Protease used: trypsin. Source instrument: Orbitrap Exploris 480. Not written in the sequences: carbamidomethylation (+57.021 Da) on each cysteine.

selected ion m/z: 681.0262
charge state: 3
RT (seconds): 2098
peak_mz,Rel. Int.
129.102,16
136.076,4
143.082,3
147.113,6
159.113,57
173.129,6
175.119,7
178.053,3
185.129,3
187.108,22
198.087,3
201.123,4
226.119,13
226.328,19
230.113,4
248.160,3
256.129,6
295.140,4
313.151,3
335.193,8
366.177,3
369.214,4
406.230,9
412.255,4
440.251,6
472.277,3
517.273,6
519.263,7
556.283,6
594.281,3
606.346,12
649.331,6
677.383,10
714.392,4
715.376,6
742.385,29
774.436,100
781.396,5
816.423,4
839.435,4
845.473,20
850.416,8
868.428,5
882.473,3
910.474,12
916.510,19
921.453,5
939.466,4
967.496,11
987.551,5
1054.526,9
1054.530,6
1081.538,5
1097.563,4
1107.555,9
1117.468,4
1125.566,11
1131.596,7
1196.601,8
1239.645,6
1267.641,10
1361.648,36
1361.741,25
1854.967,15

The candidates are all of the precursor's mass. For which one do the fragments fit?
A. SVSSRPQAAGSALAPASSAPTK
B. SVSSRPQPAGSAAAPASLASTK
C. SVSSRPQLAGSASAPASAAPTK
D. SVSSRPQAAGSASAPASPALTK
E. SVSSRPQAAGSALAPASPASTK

Best fit: B
Number of matched b and y ions: 7 for A, 22 for B, 7 for C, 7 for D and 9 for E.

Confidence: 0.99
Assignments: 129.102 is y1-H2O; 143.082 is int. AA; 147.113 is y1; 159.113 is a2; 173.129 is int. SL-CO; 185.129 is int. LA; 187.108 is b2; 201.123 is int. SL; 226.119 is int. PQ; 230.113 is int. SAA; 248.160 is y2; 256.129 is b3-H2O; 313.151 is int. PAGS; 335.193 is y3; 369.214 is int. PASL; 406.230 is y4; 440.251 is int. PASLA; 517.273 is b5; 606.346 is y6; 677.383 is y7; 714.392 is a7; 742.385 is b7; 774.436 is y8; 839.435 is b8; 845.473 is y9; 882.473 is a9; 910.474 is b9; 916.510 is y10; 939.466 is b21-NH3^2+; 967.496 is b10; 987.551 is y11; 1054.526 is b11; 1097.563 is a12; 1107.555 is b12-H2O; 1125.566 is b12; 1131.596 is y13; 1196.601 is b13; 1239.645 is a14; 1267.641 is b14; 1854.967 is y20